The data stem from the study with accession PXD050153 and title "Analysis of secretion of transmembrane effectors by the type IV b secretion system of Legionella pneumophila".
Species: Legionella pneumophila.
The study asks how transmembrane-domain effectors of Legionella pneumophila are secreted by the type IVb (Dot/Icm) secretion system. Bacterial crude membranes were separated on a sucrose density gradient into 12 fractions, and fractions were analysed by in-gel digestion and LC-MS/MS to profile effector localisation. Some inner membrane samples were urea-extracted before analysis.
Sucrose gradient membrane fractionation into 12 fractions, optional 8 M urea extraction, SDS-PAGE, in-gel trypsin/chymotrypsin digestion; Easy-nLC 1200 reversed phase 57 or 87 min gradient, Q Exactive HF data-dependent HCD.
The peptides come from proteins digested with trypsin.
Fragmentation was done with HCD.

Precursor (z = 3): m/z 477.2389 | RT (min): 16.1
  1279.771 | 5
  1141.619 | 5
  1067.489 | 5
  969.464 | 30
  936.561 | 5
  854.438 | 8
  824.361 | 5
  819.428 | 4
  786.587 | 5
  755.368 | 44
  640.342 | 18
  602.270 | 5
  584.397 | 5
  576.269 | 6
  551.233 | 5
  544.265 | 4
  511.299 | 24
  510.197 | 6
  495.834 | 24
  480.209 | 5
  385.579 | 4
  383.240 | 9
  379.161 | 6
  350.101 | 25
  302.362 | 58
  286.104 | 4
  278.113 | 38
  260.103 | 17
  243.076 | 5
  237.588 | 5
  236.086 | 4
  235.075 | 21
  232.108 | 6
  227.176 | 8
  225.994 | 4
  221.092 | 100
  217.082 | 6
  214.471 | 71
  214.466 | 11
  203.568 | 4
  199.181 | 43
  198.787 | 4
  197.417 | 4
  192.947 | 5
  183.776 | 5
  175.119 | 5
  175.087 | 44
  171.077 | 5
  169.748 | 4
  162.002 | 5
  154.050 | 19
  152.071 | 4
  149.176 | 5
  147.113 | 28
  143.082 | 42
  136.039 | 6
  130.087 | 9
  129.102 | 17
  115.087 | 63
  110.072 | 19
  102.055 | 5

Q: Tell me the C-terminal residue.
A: Residue: lysine (K).

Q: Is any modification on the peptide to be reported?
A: Yes. Present: oxidation on M4.

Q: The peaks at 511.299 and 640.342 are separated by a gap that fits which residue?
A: A difference of 129.043 is observed; it matches glutamate (E), residue mass 129.043.

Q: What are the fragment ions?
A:
147.113 y1
383.240 y3
511.299 y5
640.342 y6
755.368 y7
854.438 y8
969.464 y9
602.270 y11²⁺
227.176 b2
576.269 b5
129.102 y1-H2O
130.087 y1-NH3
199.181 a2
350.101 internal-SM(ox)D
102.055 Imm-E
110.072 Imm-H

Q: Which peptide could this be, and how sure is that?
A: ILSM(ox)DVDEGAHVK
Match confidence: 0.99
Could also be: -

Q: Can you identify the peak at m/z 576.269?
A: That's b5 at m/z 576.269, in other words the first 5 residues (ILSMD), charge 1+.

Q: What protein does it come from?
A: Efflux RND transporter periplasmic adaptor subunit (JBJ86_09035, A0AAN5PGZ6), residues 61 to 73; it is shared, with other genes numbering 3.